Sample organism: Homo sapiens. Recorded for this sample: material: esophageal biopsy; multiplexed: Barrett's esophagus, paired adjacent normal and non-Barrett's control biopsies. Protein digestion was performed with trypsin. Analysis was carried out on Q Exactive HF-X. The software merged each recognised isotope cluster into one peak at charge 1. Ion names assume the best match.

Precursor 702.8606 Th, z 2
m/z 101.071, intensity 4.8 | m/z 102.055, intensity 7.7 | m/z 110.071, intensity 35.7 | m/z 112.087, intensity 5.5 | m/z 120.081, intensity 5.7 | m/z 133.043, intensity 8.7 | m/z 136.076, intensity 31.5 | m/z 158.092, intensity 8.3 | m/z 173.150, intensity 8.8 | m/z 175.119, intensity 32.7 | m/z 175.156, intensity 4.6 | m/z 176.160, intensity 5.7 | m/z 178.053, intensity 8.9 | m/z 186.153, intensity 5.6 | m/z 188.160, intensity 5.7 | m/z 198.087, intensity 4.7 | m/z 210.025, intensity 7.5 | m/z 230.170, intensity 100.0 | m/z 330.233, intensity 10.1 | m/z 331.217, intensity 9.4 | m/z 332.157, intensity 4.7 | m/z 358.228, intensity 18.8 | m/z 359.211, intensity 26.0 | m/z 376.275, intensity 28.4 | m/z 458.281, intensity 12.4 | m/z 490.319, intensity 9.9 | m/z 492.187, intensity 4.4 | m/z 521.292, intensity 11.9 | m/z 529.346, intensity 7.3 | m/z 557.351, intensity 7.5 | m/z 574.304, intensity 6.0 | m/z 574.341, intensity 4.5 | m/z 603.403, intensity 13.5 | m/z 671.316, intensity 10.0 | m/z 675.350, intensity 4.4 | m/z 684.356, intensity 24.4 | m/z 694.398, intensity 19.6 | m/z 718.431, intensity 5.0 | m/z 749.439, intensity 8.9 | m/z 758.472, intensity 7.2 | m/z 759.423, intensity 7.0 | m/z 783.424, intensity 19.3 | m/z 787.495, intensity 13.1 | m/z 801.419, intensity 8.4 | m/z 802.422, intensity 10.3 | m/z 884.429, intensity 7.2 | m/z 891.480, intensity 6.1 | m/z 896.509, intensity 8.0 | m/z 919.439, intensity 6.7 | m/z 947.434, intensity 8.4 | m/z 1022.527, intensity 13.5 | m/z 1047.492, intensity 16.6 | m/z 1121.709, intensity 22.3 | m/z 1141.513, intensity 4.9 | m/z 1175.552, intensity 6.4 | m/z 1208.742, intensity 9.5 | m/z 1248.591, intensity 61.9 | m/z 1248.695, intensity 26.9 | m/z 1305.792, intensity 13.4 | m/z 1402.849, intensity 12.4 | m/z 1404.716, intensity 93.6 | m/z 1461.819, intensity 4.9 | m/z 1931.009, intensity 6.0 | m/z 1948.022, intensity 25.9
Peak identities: 175.119 is y1 +R; 884.429 is y7; 1047.492 is y8 +Y; 358.228 is b1 +[+229.1629]-Q; 521.292 is b2 +Y; 684.356 is b3 +Y; 783.424 is b4 +V; 896.509 is b5 +L; 158.092 is y1-NH3; 332.157 is y3-NH3; 492.187 is y4-NH3; 330.233 is a1; 1404.716 is p; 101.071 is imm Q; 112.087 is imm R-NH3; 133.043 is imm C(cam); 136.076 is imm Y; 230.170 is intact tag
Best hit: [+229.1629]-QYYVLC[+57.0215]SSR (99%)
Precursor error: -0.3 ppm
Share of listed intensity explained: 43%
Residues whose order the peaks leave open: C6-S8